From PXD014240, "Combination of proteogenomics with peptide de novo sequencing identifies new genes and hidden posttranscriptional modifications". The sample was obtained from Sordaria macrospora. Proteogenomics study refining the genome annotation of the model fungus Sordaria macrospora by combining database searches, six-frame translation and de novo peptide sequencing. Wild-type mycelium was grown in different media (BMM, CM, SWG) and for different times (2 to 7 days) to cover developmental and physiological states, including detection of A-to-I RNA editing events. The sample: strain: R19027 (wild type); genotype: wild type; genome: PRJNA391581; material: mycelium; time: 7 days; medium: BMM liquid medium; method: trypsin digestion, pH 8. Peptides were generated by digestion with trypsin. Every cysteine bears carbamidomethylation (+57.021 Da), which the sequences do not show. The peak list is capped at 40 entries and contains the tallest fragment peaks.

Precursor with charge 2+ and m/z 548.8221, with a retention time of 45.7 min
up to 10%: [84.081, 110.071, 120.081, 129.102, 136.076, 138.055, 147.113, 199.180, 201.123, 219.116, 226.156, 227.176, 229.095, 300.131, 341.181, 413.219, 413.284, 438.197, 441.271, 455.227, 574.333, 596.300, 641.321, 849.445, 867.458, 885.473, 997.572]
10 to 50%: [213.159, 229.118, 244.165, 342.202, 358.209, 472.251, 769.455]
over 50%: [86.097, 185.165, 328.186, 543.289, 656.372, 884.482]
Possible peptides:
  VLDLLANNPK, probability 0.99
Elemental formula: C49H85N13O15
Intensity explained: 92%
Bond coverage: 9 of 9
Protein: Protein phosphatase 2C homolog 2 (SMACR_06516, A0A8S8ZGC1)
Residues: 43-52
Organism: Sordaria macrospora
Cleavage: one end was not made by the enzyme
Residues the ladder does not order: none
Fragment assignments: 185.165: a2; 884.482: y8; 86.097: imm. L/I; 656.372: y6; 543.289: y5; 328.186: b3; 213.159: b2; 769.455: y7; 244.165: y2; 342.202: int. LDL; 229.118: int. LD; 472.251: y4; 358.209: y3; 201.123: int. LD-CO; 997.572: y9; 341.181: y3-NH3; 867.458: y8-NH3; 455.227: y4-NH3; 441.271: b4; 129.102: y1-H2O; 227.176: int. LL; 147.113: y1; 226.156: y2-H2O; 84.081: imm. K-NH3; 199.180: int. LL-CO; 229.095: int. NN; 300.131: int. ANN